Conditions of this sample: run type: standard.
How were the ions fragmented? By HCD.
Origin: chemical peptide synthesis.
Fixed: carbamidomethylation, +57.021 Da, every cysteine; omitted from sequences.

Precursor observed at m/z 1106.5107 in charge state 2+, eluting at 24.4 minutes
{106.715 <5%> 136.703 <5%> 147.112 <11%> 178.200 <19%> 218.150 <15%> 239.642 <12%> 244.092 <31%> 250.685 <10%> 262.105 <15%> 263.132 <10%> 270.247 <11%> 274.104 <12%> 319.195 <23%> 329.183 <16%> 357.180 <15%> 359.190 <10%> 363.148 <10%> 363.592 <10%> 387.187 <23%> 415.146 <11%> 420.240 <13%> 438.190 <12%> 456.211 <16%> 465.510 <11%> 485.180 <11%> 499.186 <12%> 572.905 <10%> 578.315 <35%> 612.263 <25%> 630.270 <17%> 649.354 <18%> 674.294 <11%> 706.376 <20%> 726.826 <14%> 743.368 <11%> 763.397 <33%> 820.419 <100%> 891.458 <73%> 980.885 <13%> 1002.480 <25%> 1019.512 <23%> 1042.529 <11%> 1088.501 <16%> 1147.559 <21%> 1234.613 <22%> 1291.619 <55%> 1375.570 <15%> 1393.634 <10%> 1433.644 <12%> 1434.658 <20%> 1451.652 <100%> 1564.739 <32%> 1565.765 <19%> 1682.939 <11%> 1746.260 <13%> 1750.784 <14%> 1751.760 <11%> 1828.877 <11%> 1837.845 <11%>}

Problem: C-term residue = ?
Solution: Lysine, i.e. K.

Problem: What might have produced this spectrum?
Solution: {"SSSISGEICGSQQAGGGAGTTTAK": "99%"}

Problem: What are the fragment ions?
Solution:
| m/z | ion |
|---|---|
| 147.112 | y1 |
| 218.150 | y2 |
| 244.092 | b3-H2O |
| 262.105 | b3 |
| 274.104 | internal SGE |
| 319.195 | y3 |
| 357.180 | b4-H2O |
| 387.187 | internal ISGE |
| 420.240 | y4 |
| 578.315 | y6 |
| 630.270 | b7-H2O |
| 649.354 | y7 |
| 706.376 | y8 |
| 743.368 | b8-H2O |
| 763.397 | y9 |
| 820.419 | y10 |
| 891.458 | y11 |
| 1002.480 | y12-NH3 |
| 1019.512 | y12 |
| 1147.559 | y13 |
| 1234.613 | y14 |
| 1291.619 | y15 |
| 1375.570 | b14-NH3 |
| 1433.644 | y16-H2O |
| 1434.658 | y16-H2O M+1 |
| 1451.652 | y16 |
| 1564.739 | y17 |
| 1750.784 | y19 |
| 1837.845 | y20 |